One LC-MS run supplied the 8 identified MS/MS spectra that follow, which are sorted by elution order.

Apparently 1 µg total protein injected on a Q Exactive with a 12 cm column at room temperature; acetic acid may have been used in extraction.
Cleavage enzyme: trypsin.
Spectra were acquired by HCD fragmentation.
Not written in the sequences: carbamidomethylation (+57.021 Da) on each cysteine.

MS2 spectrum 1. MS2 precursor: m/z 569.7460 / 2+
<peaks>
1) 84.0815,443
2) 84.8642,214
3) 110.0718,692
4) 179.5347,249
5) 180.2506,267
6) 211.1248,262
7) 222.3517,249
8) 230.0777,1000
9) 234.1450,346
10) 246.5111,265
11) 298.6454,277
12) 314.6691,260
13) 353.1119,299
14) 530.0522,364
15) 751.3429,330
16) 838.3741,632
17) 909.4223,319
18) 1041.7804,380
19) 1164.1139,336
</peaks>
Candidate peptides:
#1 DNASESAESTK, 0.90
Monoisotopic mass: 1137.4786 Da | Mass error: -1.0 ppm | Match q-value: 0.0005
Peaks accounted for: 84.0815 imm. K-NH3, 230.0777 b2, 751.3429 y7, 838.3741 y8, 909.4223 y9

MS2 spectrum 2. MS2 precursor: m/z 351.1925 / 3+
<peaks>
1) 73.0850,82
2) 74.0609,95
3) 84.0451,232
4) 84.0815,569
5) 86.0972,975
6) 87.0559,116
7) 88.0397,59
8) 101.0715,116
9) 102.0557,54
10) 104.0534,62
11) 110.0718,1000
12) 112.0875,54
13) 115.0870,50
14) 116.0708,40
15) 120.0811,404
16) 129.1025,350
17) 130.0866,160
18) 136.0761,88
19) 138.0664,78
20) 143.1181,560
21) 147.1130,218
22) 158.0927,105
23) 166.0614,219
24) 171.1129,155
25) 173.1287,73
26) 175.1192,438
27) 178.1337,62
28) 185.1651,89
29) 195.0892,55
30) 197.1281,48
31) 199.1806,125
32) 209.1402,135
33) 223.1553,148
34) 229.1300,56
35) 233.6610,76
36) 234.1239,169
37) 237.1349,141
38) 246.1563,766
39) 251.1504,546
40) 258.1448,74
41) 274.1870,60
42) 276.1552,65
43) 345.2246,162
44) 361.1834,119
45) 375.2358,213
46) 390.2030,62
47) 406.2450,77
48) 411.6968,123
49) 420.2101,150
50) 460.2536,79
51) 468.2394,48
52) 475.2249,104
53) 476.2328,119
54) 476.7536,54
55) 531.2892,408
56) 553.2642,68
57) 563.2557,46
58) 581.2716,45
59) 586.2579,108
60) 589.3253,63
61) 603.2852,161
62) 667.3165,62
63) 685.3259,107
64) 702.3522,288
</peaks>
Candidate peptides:
#1 VLHVQNDAR, 0.99
Monoisotopic mass: 1050.5570 Da | Mass error: -1.3 ppm | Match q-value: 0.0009
Peaks accounted for: 84.0451 imm. Q-NH3, 86.0972 imm. L/I, 87.0559 imm. N, 88.0397 imm. D, 101.0715 imm. Q, 110.0718 imm. H, 112.0875 imm. R-NH3, 158.0927 y1-NH3, 175.1192 y1, 185.1651 a2, 209.1402 HV-CO internal, 223.1553 LH-CO internal, 229.1300 y2-NH3, 237.1349 HV internal, 246.1563 y2, 251.1504 LH internal, 361.1834 y3, 411.6968 y7-NH3(2+), 420.2101 y7(2+), 468.2394 y8-NH3(2+), 475.2249 y4, 476.7536 y8(2+), 586.2579 y5-NH3, 603.2852 y5, 685.3259 y6-NH3, 702.3522 y6

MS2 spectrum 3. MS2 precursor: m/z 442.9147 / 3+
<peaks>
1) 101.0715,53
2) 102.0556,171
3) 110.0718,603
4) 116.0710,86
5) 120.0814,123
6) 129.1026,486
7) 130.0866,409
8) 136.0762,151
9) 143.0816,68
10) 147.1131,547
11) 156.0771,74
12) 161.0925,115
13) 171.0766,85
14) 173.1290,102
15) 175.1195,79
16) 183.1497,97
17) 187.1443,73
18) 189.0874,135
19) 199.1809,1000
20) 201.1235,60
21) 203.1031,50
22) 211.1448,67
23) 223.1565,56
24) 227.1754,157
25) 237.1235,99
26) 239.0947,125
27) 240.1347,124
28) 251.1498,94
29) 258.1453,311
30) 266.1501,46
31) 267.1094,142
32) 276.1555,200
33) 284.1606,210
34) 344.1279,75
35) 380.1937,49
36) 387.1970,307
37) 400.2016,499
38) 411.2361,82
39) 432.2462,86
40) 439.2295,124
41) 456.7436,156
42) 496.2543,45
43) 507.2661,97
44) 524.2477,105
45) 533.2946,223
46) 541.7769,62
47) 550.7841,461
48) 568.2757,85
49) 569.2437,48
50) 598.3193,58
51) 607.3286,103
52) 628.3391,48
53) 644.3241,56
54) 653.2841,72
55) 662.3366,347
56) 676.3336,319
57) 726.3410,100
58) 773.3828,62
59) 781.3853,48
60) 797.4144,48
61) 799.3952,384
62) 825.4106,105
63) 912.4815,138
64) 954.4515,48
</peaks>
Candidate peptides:
#1 LLSTLHETGVEK, 0.99
Monoisotopic mass: 1325.7191 Da | Mass error: +2.4 ppm | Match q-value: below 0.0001
Peaks accounted for: 102.0556 imm. E, 110.0718 imm. H, 129.1026 y1-H2O, 130.0866 y1-NH3, 147.1131 y1, 161.0925 ST-CO internal, 171.0766 ST-H2O internal, 173.1290 LS-CO internal, 189.0874 ST internal, 199.1809 a2, 201.1235 LS internal, 223.1565 LH-CO internal, 227.1754 b2, 251.1498 LH internal, 258.1453 y2-H2O, 267.1094 HE internal, 276.1555 y2, 380.1937 LHE internal, 400.2016 y7(2+), 432.2462 y4, 439.2295 STLH internal, 456.7436 y8(2+), 507.2661 y9(2+), 533.2946 y5, 541.7769 y10-H2O(2+), 550.7841 y10(2+), 598.3193 y11-H2O(2+), 607.3286 y11(2+), 644.3241 y6-H2O, 662.3366 y6, 781.3853 y7-H2O, 799.3952 y7, 912.4815 y8

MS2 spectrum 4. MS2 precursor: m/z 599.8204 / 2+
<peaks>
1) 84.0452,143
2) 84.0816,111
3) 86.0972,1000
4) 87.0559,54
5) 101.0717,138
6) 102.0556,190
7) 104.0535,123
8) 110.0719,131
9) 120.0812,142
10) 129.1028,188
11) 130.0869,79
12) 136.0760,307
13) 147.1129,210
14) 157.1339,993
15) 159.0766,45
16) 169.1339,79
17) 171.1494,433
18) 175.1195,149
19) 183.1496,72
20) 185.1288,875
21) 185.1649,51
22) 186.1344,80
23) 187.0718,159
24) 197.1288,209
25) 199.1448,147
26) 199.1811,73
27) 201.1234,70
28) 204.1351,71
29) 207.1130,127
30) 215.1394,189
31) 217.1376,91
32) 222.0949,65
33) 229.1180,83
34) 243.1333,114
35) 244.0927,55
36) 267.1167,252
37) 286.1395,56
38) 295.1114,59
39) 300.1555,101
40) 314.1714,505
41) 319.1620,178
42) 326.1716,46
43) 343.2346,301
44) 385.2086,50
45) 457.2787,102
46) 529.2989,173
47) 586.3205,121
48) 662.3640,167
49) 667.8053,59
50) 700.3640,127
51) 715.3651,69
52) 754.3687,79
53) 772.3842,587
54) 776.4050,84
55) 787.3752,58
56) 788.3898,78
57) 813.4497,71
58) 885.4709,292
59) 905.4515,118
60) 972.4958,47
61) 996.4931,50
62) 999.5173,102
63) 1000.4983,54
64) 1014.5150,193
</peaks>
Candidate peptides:
#1 ALEIGEENPVK, 0.99
Monoisotopic mass: 1197.6241 Da | Mass error: +1.8 ppm | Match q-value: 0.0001
Peaks accounted for: 84.0452 imm. E-H2O, 84.0816 imm. K-NH3, 86.0972 imm. L/I, 87.0559 imm. N, 102.0556 imm. E, 129.1028 y1-H2O, 130.0869 y1-NH3, 147.1129 y1, 157.1339 a2, 159.0766 GE-CO internal, 169.1339 PV-CO internal, 185.1288 b2, 186.1344 b2 13C, 187.0718 GE internal, 197.1288 PV internal, 215.1394 LE-CO internal, 243.1333 LE internal, 244.0927 EN internal, 300.1555 EIG internal, 314.1714 b3, 343.2346 y3, 457.2787 y4, 586.3205 y5, 715.3651 y6, 754.3687 y7-H2O, 772.3842 y7, 885.4709 y8, 996.4931 y9-H2O, 1014.5150 y9

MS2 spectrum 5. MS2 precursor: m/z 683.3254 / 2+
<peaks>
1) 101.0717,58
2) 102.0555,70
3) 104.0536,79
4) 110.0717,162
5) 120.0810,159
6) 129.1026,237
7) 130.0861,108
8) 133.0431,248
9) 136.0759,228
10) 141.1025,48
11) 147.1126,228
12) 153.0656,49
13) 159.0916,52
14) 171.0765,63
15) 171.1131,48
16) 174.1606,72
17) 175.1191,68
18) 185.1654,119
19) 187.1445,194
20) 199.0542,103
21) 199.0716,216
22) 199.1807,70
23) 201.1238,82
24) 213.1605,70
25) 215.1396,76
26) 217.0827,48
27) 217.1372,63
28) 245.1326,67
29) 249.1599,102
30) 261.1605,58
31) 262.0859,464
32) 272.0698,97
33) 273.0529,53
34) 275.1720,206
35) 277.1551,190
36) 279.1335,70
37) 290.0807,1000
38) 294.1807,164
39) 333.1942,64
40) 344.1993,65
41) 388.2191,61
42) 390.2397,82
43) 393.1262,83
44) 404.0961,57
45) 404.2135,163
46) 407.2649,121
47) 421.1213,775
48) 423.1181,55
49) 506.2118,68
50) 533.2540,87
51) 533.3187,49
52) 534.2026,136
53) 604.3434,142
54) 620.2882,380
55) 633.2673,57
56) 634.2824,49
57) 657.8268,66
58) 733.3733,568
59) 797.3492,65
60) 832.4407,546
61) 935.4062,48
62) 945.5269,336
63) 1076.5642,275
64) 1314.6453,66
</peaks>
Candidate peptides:
#1 CEMLVISEEGAK, 0.99
Monoisotopic mass: 1364.6316 Da | Mass error: +3.4 ppm | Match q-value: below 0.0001
Peaks accounted for: 102.0555 imm. E, 104.0536 imm. M, 129.1026 y1-H2O, 130.0861 y1-NH3, 133.0431 a1, 147.1126 y1, 185.1654 LV-CO internal, 199.0716 SE-H2O internal, 201.1238 y2-NH3, 213.1605 LV internal, 217.0827 SE internal, 217.1372 ML-CO internal, 245.1326 ML internal, 262.0859 a2, 272.0698 b2-H2O, 275.1720 y3, 290.0807 b2, 344.1993 MLV internal, 393.1262 a3, 404.2135 y4, 421.1213 b3, 506.2118 a4, 533.2540 y5, 534.2026 b4, 620.2882 y6, 633.2673 b5, 733.3733 y7, 832.4407 y8, 945.5269 y9, 1076.5642 y10

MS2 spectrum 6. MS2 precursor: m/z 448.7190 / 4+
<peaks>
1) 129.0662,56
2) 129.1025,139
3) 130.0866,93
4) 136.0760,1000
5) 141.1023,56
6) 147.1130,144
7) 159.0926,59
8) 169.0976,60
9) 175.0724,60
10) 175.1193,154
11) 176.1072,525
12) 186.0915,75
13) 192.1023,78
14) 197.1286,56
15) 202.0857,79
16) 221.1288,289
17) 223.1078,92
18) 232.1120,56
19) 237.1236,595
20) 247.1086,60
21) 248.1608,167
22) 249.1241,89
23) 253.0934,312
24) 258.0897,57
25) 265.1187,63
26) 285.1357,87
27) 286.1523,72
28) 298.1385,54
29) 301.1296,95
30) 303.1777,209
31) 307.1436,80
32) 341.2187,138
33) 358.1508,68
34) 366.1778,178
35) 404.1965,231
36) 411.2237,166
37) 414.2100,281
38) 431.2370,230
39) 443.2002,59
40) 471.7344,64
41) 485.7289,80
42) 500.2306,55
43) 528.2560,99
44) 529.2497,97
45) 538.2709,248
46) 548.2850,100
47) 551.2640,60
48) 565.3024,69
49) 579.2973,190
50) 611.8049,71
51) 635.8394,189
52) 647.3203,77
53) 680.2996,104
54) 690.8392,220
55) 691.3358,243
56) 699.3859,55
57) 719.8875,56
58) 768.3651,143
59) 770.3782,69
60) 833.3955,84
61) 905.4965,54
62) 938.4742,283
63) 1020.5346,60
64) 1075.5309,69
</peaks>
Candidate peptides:
#1 FTYSAFHGIGYHYTK, 0.99
Monoisotopic mass: 1790.8417 Da | Mass error: +2.9 ppm | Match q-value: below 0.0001
Peaks accounted for: 129.1025 y1-H2O, 130.0866 y1-NH3, 136.0760 imm. Y, 147.1130 y1, 221.1288 a2, 248.1608 y2, 249.1241 b2, 358.1508 GYH internal, 411.2237 y3, 538.2709 y9(2+), 548.2850 y4, 611.8049 y10(2+), 647.3203 y11(2+), 690.8392 y12(2+), 691.3358 y12(2+) 13C, 768.3651 y6, 938.4742 y8, 1075.5309 y9

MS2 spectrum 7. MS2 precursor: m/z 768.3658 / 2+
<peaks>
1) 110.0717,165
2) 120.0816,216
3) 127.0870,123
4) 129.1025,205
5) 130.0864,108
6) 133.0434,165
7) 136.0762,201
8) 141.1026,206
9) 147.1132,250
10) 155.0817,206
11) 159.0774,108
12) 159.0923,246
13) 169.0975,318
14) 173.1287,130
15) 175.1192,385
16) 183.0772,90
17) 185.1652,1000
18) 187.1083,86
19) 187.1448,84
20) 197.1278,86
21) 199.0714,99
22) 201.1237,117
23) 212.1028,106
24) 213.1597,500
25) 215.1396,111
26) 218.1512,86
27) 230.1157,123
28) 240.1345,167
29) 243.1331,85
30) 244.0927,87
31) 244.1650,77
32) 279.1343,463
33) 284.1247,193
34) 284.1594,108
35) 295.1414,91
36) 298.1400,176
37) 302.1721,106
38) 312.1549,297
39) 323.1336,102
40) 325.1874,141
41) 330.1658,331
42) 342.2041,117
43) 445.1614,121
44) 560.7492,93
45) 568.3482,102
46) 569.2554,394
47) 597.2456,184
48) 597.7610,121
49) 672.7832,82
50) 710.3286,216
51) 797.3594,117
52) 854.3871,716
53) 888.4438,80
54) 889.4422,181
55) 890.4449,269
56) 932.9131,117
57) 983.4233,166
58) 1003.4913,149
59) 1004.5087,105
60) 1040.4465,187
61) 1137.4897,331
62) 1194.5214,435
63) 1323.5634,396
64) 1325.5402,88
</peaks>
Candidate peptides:
#1 VIEGPGEGSLCFDR, 0.99
Monoisotopic mass: 1534.7086 Da | Mass error: +5.5 ppm | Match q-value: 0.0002
Peaks accounted for: 120.0816 imm. F, 127.0870 GP-CO internal, 133.0434 imm. C(cam), 155.0817 GP internal, 173.1287 SL-CO internal, 175.1192 y1, 185.1652 a2, 201.1237 SL internal, 212.1028 GPG internal, 213.1597 b2, 215.1396 IE-CO internal, 243.1331 IE internal, 244.0927 GEG internal, 284.1247 EGP internal, 342.2041 b3, 569.2554 y10(2+), 597.2456 y4, 597.7610 y11(2+), 710.3286 y5, 797.3594 y6, 854.3871 y7, 983.4233 y8, 1040.4465 y9, 1137.4897 y10, 1194.5214 y11, 1323.5634 y12

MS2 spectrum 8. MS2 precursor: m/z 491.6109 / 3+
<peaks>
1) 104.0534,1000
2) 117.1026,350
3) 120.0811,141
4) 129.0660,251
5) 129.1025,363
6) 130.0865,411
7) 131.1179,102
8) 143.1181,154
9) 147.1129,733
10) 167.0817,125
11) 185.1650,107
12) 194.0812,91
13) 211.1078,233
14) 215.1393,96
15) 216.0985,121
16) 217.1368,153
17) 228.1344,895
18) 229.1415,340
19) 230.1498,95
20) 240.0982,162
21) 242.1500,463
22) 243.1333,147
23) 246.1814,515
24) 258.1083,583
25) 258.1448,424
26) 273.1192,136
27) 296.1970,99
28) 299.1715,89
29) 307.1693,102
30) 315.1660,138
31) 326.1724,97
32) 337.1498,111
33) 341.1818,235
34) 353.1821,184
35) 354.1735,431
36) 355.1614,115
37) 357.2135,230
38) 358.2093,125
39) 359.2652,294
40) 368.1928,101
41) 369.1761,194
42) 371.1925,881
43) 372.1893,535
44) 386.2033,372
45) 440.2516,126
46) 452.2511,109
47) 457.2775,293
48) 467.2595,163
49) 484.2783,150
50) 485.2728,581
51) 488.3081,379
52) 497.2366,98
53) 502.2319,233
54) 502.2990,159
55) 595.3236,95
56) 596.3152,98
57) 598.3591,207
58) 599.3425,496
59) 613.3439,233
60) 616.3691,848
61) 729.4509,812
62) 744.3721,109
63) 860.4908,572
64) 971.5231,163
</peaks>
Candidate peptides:
#1 VQSGIQMLQEIVK, 0.99
Monoisotopic mass: 1471.8069 Da | Mass error: +2.7 ppm | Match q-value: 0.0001
Peaks accounted for: 104.0534 imm. M, 129.1025 y1-H2O, 130.0865 y1-NH3, 147.1129 y1, 211.1078 b2-NH3, 215.1393 EI-CO internal, 216.0985 QS internal, 228.1344 b2, 240.0982 QE-H2O internal, 242.1500 IQ internal, 243.1333 EI internal, 246.1814 y2, 258.1083 QE internal, 258.1448 SGI internal, 273.1192 QSG internal, 299.1715 GIQ internal, 315.1660 b3, 353.1821 LQE-H2O internal, 354.1735 b4-H2O, 355.1614 b4-NH3, 359.2652 y3, 371.1925 LQE internal, 372.1893 b4, 386.2033 QSGI internal, 457.2775 a5, 467.2595 b5-H2O, 484.2783 LQEI internal, 485.2728 b5, 488.3081 y4, 502.2319 MLQE internal, 595.3236 b6-H2O, 598.3591 y5-H2O, 599.3425 y5-NH3, 616.3691 y5, 729.4509 y6, 744.3721 b7, 860.4908 y7, 971.5231 y8-NH3